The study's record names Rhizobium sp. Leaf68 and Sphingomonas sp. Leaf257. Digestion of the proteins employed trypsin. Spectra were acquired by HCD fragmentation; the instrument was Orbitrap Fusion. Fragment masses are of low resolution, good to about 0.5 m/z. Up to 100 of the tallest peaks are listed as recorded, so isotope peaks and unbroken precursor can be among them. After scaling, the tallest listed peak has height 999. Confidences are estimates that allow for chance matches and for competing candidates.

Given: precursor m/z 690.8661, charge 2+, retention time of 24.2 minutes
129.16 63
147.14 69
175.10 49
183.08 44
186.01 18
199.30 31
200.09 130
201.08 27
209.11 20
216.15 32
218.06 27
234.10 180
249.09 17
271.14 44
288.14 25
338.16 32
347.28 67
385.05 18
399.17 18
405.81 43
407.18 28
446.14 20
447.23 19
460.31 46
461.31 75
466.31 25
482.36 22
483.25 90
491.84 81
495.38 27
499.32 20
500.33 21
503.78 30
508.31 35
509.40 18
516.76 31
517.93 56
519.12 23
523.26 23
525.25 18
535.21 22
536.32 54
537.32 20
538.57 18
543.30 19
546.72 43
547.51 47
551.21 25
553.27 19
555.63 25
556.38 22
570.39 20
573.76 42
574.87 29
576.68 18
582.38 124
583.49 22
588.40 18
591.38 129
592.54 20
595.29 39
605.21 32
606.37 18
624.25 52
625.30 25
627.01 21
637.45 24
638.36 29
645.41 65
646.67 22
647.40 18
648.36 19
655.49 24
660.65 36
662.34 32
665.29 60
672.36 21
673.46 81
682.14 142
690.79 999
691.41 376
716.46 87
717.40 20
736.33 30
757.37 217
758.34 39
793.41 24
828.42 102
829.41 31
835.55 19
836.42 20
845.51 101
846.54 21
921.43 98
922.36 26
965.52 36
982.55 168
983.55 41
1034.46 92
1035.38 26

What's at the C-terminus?
K, that is, lysine.

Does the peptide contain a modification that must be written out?
No, none.

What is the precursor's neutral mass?
Subtract 1.00728 from the m/z and multiply the result by 2: 1379.718 Da.

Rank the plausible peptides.
AQAQHEAGQLLSK
Certainty: confident, 99%

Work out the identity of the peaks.
147.14 y1, 234.10 y2, 347.28 y3, 460.31 y4, 588.40 y5, 645.41 y6, 716.46 y7, 845.51 y8, 982.55 y9, 491.84 y9²⁺, 591.38 y11²⁺, 655.49 y12²⁺, 200.09 b2, 271.14 b3, 399.17 b4, 536.32 b5, 665.29 b6, 736.33 b7, 793.41 b8, 921.43 b9, 461.31 b9²⁺, 1034.46 b10, 129.16 y1-H2O, 216.15 y2-H2O, 570.39 y5-H2O, 965.52 y9-NH3, 183.08 b2-NH3, 508.31 a5, 682.14 precursor-H2O²⁺, 537.32 b5 M+1, 717.40 y7 M+1, 846.54 y8 M+1, 922.36 b9 M+1, 983.55 y9 M+1, 1035.38 b10 M+1

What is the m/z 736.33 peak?
The peak at m/z 736.33 is the ion b7, which here means the first 7 residues (AQAQHEA), charge 1+.

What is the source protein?
ATP synthase subunit b (atpF, A0A7Y7QW15, Sphingomonas sanguinis), residues 137 to 149.

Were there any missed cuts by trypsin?
Zero missed sites.